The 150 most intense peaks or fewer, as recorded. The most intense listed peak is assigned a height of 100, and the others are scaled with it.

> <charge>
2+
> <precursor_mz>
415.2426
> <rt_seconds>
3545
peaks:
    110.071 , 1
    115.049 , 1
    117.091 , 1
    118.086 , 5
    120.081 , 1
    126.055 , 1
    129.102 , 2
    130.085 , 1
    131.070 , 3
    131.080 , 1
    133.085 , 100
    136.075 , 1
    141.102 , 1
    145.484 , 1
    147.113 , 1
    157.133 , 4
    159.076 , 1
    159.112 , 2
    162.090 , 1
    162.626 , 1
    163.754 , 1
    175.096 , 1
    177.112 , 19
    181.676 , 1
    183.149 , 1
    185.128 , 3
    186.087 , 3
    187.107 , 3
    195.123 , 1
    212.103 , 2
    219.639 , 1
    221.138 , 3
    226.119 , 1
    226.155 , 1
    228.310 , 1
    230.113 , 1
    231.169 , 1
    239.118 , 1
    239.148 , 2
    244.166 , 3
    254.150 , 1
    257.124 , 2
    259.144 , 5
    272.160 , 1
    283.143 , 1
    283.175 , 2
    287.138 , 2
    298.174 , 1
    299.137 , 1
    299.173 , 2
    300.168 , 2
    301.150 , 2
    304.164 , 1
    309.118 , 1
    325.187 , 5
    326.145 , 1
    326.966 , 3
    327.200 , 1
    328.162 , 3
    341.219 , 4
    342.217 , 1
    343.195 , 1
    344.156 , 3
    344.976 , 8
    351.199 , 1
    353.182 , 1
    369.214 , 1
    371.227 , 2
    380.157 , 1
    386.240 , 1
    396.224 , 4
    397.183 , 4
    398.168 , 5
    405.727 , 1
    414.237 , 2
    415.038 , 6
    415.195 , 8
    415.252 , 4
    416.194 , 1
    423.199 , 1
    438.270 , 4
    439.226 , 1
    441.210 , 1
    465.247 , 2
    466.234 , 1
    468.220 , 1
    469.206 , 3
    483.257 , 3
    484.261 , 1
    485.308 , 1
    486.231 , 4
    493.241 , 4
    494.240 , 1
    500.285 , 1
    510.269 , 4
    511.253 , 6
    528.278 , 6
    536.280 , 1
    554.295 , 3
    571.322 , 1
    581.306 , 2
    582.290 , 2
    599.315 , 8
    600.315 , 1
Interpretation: IASAANAIV (confident)
PTMs: none
Precursor mass error: +0.2 ppm
Explained intensity: 18%
Measured neutral mass: 828.471 Da
Residues whose order the peaks leave open: I1-A2, A5-N6
Matched peaks: 118.086 -> y1, 231.169 -> y2, 185.128 -> b2, 272.160 -> b3, 343.195 -> b4, 528.278 -> b6, 599.315 -> b7, 254.150 -> b3-H2O, 325.187 -> b4-H2O, 396.224 -> b5-H2O, 510.269 -> b6-H2O, 511.253 -> b6-NH3, 581.306 -> b7-H2O, 582.290 -> b7-NH3, 157.133 -> a2, 244.166 -> a3, 500.285 -> a6, 571.322 -> a7, 600.315 -> b7 isotope

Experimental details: Sample species: Arabidopsis thaliana. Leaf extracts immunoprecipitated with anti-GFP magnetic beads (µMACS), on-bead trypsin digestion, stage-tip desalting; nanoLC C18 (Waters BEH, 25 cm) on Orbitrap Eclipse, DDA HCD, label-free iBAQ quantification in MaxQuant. Experimental condition: material: leaf; extract: anti-GFP immunoprecipitate, on-bead tryptic digest. Enzymatic digestion was performed using trypsin.